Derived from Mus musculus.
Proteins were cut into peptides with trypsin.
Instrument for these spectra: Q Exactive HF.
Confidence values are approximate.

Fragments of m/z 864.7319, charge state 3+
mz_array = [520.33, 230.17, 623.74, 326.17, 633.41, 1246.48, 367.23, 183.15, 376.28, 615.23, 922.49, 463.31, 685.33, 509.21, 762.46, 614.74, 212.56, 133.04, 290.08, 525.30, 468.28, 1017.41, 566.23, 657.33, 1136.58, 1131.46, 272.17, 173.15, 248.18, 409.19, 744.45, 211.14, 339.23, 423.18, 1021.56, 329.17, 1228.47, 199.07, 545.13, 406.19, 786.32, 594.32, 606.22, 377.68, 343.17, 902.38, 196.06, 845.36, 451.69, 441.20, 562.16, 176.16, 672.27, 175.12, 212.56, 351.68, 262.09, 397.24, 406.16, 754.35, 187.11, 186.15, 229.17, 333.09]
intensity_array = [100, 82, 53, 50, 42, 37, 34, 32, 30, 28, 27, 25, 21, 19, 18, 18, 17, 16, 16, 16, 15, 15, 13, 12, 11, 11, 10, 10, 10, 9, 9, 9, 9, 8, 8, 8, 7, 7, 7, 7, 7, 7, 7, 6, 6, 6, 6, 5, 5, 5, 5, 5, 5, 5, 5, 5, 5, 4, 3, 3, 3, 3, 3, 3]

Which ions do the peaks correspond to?
immonium C(cam) = 133.04; PI-CO internal = 183.15; PI internal = 211.14; cleaved tag = 230.17; C(+57.02)E-CO internal = 262.09; C(+57.02)E internal = 290.08; DPI internal = 326.17; C(+57.02)GD internal = 333.09; a1 = 339.23; b4^2+ = 343.17; b1 = 367.23; y1 = 376.28; b5^2+ = 423.18; DPID internal = 441.20; b6^2+ = 451.69; y2 = 463.31; b2 = 468.28; b7^2+ = 509.21; y3 = 520.33; b3 = 525.30; b8^2+ = 566.23; b9-H2O^2+ = 614.74; b9-NH3^2+ = 615.23; b9^2+ = 623.74; y4 = 633.41; a4 = 657.33; b10^2+ = 672.27; b4 = 685.33; y5-H2O = 744.45; y5 = 762.46; b12^2+ = 786.32; b5 = 845.36; b6 = 902.38; y6 = 922.49; b7 = 1017.41; y7 = 1021.56; b8 = 1131.46; y8 = 1136.58; b9-H2O = 1228.47; b9 = 1246.48

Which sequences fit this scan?
(+229.16)-HTGC(+57.02)C(+57.02)GDNDPIDVC(+57.02)EIGSK(+229.16)
Probability: 99%

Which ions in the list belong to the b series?
b1, b2, b3, b4, b5, b6, b7, b8, b9, b10 and b12.